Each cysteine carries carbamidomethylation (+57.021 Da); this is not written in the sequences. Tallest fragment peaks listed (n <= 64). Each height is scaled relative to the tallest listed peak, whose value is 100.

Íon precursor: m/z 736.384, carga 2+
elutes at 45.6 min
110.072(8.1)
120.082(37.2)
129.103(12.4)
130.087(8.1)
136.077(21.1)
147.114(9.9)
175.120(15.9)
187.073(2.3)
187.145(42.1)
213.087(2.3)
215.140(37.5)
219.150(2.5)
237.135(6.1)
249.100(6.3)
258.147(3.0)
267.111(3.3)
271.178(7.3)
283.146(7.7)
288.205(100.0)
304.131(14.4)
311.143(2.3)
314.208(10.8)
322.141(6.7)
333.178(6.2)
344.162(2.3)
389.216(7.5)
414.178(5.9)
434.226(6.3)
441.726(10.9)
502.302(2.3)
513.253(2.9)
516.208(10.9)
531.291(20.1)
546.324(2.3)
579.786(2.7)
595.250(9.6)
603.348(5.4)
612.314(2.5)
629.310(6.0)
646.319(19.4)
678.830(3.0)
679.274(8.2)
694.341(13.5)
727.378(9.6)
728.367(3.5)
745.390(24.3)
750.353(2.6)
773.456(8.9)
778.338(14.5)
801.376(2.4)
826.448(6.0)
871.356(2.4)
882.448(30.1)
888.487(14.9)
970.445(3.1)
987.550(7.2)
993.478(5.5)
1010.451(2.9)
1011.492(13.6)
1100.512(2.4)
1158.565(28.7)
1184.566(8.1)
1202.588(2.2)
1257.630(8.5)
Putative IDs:
  TLVFEHVDQDLR	almost certain, 99%
Modifications: none | Formula: C65H102N18O21 | Protein: Cyclin-dependent kinase 4 (CDK4, P11802) | Location: 90-101 | Taxon: Homo sapiens | Observed mass: 1470.753 Da | Residues whose order the peaks leave open: T1-L2, Q9-D10
Marked peaks:
y1	175.12
y2	288.21
y4	531.29
y5	646.32
y6	745.39
y7	882.45
y7^2+	441.73
y8	1011.49
y9	1158.57
y9^2+	579.79
y10	1257.63
b2	215.14
b3	314.21
b6	727.38
b7	826.45
b10	1184.57
y2-17	271.18
y6-17	728.37
y8-18	993.48
a2	187.15
int HV	237.14
int EH-18	249.10
int EH	267.11
int FEH	414.18
int VFEH	513.25
immonium H	110.07
immonium F	120.08

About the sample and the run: The specimen is from Homo sapiens. Acquired with HCD fragmentation.